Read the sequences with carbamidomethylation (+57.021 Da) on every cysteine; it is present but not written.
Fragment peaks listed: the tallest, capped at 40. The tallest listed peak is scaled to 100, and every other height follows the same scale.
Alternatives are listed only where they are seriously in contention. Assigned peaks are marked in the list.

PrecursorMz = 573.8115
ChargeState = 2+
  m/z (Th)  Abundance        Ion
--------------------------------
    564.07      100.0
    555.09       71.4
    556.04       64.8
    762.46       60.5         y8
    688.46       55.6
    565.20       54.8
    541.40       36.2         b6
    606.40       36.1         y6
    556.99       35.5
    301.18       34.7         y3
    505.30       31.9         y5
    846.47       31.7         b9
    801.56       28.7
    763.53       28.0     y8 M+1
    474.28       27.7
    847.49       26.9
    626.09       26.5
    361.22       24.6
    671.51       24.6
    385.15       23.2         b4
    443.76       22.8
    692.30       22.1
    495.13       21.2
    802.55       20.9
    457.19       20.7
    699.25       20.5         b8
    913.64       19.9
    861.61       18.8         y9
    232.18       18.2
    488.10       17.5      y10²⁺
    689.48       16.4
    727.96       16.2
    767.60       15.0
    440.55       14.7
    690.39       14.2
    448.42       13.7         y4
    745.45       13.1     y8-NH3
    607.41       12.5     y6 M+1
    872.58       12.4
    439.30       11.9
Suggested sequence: GDIVGVTGFPGK
Est. probability: 99%
Modified residues: none; Precursor mass error: +0.3 ppm; Matched intensity: 32%; Bonds covered: 7 of 11; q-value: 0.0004; Stretches of unproven order: G1-D2, G5-V6, P10-K12

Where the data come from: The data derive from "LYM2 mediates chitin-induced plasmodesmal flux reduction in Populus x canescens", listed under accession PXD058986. Species of origin: Populus tremula x Populus alba. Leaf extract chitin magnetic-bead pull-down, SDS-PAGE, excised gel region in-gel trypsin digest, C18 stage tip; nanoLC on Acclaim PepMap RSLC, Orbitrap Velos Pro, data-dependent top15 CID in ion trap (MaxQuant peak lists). Conditions of this sample: strain: INRA 717-1B4; material: leaf; extract: chitin bead affinity pull-down, SDS-PAGE gel slice in-gel tryptic digest. Digest: trypsin. Note that the instrument was LTQ Orbitrap Velos. Fragments were measured at unit resolution, so match them within 0.5 m/z.